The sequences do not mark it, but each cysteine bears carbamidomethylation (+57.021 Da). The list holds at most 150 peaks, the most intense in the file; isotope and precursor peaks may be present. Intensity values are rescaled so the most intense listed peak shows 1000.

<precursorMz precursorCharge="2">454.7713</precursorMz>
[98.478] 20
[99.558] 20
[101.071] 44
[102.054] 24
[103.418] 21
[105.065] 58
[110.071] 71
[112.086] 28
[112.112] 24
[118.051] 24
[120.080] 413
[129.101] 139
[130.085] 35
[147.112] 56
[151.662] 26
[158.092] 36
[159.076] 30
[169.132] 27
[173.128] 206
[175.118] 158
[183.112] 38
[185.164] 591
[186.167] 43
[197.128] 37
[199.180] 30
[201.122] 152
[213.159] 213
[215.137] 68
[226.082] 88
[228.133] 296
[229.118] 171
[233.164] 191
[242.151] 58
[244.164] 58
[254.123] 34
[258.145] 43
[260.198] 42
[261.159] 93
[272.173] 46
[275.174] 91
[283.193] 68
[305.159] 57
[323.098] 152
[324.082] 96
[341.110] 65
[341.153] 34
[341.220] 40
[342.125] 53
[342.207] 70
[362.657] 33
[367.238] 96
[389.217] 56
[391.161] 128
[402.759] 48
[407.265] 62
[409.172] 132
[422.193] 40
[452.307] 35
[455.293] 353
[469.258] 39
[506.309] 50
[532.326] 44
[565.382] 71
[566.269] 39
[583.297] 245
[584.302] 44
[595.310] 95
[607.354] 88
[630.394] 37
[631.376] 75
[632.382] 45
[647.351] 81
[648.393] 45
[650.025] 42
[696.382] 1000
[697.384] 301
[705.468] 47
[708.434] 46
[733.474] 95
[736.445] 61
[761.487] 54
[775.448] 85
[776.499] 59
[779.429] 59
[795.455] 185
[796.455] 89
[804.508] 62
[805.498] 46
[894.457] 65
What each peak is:
m/z 696.382: y5+
m/z 185.164: a2+
m/z 120.080: Imm-F
m/z 697.384: y5+ M+1
m/z 583.297: y4+
m/z 213.159: b2+
m/z 795.455: y6+
m/z 175.118: y1+
m/z 796.455: y6+ M+1
m/z 305.159: y2-NH3+
m/z 584.302: y4+ M+1
m/z 186.167: a2+ M+1
m/z 469.258: y3+
m/z 566.269: y4-NH3+
m/z 158.092: y1-NH3+
m/z 112.086: Imm-R-NH3
Assignment: LVLNFFR
Confidence in the match: 99%
Molecular formula: C45H69N11O9
Monoisotopic mass: 907.5280 Da
Intensity explained: 40%
Bonds covered: 5 of 6
Taxon: Saccharomyces cerevisiae
Measured neutral mass: 907.528 Da

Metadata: The origin of the sample is Saccharomyces cerevisiae. Sample conditions: method: Orbitrap Fusion Lumos, C-terminal FLAG tag dataset. Peptides were produced with trypsin as the protease.